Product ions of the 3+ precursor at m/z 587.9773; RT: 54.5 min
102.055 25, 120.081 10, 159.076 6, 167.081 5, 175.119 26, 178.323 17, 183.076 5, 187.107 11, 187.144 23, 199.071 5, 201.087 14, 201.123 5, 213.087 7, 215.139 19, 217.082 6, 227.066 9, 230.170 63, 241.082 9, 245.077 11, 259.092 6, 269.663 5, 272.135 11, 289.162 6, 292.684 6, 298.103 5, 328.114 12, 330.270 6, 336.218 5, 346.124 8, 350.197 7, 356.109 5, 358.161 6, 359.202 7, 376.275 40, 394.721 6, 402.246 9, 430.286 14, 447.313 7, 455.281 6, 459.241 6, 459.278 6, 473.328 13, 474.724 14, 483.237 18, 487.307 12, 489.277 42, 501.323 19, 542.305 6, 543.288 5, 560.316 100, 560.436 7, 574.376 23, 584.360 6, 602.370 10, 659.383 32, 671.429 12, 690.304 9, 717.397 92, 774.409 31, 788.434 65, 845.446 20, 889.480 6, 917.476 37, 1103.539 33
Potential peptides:
  [TMT6plex]-K[Lactyl]ATDAEADVASLNR 75%
Neutral mass: 1760.910 Da
Assignments:
560.316,y5
717.397,b4
788.434,b5
230.170,cleaved tag
489.277,y4
917.476,b6
1103.539,b8
659.383,y6
774.409,y7
175.119,y1
102.055,immonium E
574.376,a3
845.446,y8
501.323,b2
430.286,b1
201.087,int. AE
473.328,a2
272.135,y2-NH3
602.370,b3
402.246,y3
359.202,b4++
350.197,b4-H2O++
584.360,b3-H2O
542.305,y5-H2O
394.721,b5++
217.082,int. TD
159.076,int. AS
889.480,a6
289.162,y2
459.241,b6++
292.684,b3-H2O++
201.123,int. SL
183.076,int. AE-H2O
543.288,y5-NH3
199.071,int. TD-H2O

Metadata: Biological source: Mus musculus. The study asks how the natural compound Corylin delays aging in mice, using proteome, phosphoproteome and lysine acetylome profiling of quadriceps, kidney and liver from male and female mice. Young, aged, and aged Corylin-treated mice are compared, with samples multiplexed by TMT 10-plex labeling alongside a pooled reference channel. These runs are the phosphoproteome part. Recorded for this sample: strain: C57BL/6J; material: quadriceps muscle; extract: TiO2 phosphopeptide enrichment (acetyl-lysine flow-through); sex: female; mixed groups: young, aged, aged + Corylin, pooled reference. Enzymatic digestion was performed using trypsin. MS/MS acquired on Orbitrap Fusion Lumos.